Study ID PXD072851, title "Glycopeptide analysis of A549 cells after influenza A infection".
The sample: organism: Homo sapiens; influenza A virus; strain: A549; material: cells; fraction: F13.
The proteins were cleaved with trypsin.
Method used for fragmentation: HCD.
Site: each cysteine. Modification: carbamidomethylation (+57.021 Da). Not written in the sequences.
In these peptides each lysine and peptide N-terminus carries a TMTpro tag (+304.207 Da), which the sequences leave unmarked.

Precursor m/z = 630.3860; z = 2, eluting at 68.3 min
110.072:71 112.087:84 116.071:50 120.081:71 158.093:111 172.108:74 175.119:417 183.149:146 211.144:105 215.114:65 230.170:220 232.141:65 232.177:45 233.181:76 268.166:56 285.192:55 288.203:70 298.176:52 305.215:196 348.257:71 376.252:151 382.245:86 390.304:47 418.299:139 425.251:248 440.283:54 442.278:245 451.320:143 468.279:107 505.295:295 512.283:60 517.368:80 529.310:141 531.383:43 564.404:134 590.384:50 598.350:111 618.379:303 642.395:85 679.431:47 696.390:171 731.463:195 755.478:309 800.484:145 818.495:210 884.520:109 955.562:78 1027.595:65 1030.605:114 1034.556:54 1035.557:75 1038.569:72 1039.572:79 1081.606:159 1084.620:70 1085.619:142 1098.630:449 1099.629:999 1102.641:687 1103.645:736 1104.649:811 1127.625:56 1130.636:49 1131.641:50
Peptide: AEILSPLGR
Conf.: 99%
Mods: only the fixed ones
Calculated monoisotopic mass: 1258.7570 Da
Mass error: +0.4 ppm
Explained intensity: 35%
Bonds covered: 7 of 8
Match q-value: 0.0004
Organism: Homo sapiens
Residues the ladder does not order: P6-L7
Fragment assignments: 175.119: y1, 232.141: y2, 442.278: y4, 529.310: y5, 642.395: y6, 755.478: y7, 884.520: y8, 376.252: b1, 505.295: b2, 618.379: b3, 731.463: b4, 818.495: b5, 158.093: y1-NH3, 215.114: y2-NH3, 425.251: y4-NH3, 512.283: y5-NH3, 800.484: b5-H2O, 348.257: a1, 590.384: a3, 268.166: internal PLG, 298.176: internal LSP, 112.087: R-NH3 immonium, 305.215: cleaved tag